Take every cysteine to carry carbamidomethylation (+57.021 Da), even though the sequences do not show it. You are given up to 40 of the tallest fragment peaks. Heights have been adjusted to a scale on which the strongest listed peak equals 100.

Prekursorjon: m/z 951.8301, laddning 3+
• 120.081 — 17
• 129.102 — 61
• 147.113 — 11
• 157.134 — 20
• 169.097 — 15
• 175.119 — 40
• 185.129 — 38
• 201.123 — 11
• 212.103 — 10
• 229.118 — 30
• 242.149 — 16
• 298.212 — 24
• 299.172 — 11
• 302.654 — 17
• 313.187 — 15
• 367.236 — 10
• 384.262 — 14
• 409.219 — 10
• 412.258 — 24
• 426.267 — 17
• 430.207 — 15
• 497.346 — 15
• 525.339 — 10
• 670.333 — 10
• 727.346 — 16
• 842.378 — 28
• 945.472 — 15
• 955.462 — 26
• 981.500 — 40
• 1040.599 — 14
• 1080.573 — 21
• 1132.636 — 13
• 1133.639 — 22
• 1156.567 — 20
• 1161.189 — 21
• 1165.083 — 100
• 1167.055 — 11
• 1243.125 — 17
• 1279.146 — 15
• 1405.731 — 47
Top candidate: ALLAGVPNLDMVESVDDEKIANRLDR
Reliability: very likely
Not ruled out: none in contention
Mods: none
Chemical formula: C121H205N35O42S
Calculated mass: 2852.4702 Da
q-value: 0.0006
Organism: Brachypodium distachyon
Precursor neutral mass: 2852.468 Da
Order not shown by the fragments: A1-L2, P7-D10, M11-D25
Explained peaks:
157.13	a2
175.12	y1
185.13	b2
242.15	internal LAG
298.21	b3
299.17	internal IAN
426.27	b5
497.35	a6
525.34	b6
945.47	y16(2+)
1156.57	y20-17(2+)
1165.08	y20(2+)
1243.13	y22(2+)

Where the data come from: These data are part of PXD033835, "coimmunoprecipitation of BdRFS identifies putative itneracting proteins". Derived from Brachypodium distachyon. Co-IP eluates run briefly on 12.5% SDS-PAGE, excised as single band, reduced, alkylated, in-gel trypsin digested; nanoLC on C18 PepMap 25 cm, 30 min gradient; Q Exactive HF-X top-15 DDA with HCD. Sample conditions: material: leaf; health: healthy; extract: co-immunoprecipitation eluate, in-gel trypsin digest. Proteins were cut into peptides with trypsin. Fragmentation mode: HCD.